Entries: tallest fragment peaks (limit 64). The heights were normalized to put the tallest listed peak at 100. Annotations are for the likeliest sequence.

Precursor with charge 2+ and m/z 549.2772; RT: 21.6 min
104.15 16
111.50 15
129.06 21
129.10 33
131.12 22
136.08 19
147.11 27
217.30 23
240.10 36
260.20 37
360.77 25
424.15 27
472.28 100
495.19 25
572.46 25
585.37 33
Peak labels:
| m/z | ion |
|---|---|
| 147.11 | y1 |
| 260.20 | y2 |
| 472.28 | y4 |
| 585.37 | y5 |
| 240.10 | b2 |
| 129.10 | y1-H2O |
| 424.15 | b4-H2O |
| 495.19 | b5-H2O |
Best match: (-17.03)-QQDSALPDLK (confidence 99%)
Chemical formula: C47H76N12O18
Error: -0.2 ppm
Explained intensity: 66%
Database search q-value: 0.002
Precursor neutral mass: 1096.540 Da
Residues whose order the peaks leave open: Q1-Q2, D3-A5, P7-D8

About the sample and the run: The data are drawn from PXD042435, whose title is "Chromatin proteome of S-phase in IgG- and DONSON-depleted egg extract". Sample organism: Xenopus laevis. Protease: trypsin. The instrument in this experiment was Orbitrap Fusion Lumos.